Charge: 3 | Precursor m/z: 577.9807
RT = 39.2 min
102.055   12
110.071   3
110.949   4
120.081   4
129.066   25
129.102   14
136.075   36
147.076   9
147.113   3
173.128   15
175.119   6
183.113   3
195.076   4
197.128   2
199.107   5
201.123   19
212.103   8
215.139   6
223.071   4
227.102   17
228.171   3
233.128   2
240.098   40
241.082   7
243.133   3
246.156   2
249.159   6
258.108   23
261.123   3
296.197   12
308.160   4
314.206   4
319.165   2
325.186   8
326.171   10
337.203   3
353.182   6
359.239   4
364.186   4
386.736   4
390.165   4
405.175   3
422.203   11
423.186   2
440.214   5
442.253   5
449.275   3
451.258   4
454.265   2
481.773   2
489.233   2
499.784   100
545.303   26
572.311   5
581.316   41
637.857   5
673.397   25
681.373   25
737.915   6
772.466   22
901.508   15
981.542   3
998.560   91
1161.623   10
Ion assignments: 102.055 a1+ | 136.075 Imm-Y | 173.128 internal IS-CO | 175.119 y1+ | 183.113 internal IS-H2O | 199.107 internal PE-CO | 201.123 internal IS | 215.139 internal EI-CO | 227.102 internal PE | 228.171 internal VK | 233.128 internal YP-CO | 240.098 b2-H2O+ | 241.082 b2-NH3+ | 243.133 internal EI | 246.156 y2+ | 258.108 b2+ | 261.123 internal YP | 296.197 internal ISL-H2O | 308.160 internal PEV-H2O | 314.206 internal ISL | 326.171 internal PEV | 337.203 y6++ | 353.182 b3-H2O+ | 359.239 y3+ | 364.186 internal SLY | 386.736 y7++ | 390.165 internal YPE | 440.214 b4-H2O+ | 442.253 y8-H2O++ | 451.258 y8++ | 454.265 internal PEVK | 489.233 internal YPEV | 499.784 y9++ | 545.303 y5+ | 581.316 y10++ | 637.857 y11++ | 673.397 y6+ | 681.373 y12++ | 737.915 y13++ | 772.466 y7+ | 901.508 y8+ | 981.542 y9-NH3+ | 998.560 y9+ | 1161.623 y10+
Matches:
* EQISLYPEVKGEIAR: almost certain, 99%
Molecular formula: C77H126N20O25 | Matched intensity: 84% | Bonds covered: 12 of 14 | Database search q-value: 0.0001 | Protein: NADH dehydrogenase [ubiquinone] 1 alpha subcomplex assembly factor 4 (NDUFAF4, Q9P032) | Protein positions: 42-56

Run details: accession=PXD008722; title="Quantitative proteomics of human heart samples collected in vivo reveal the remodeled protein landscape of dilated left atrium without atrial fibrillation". The sample originates from Homo sapiens. Sample conditions: material: right atrium biopsy; clinical group: mitral valve regurgitation; fraction: 8. Digestion was done with trypsin. The instrument in this experiment was Q Exactive; ions were fragmented by HCD.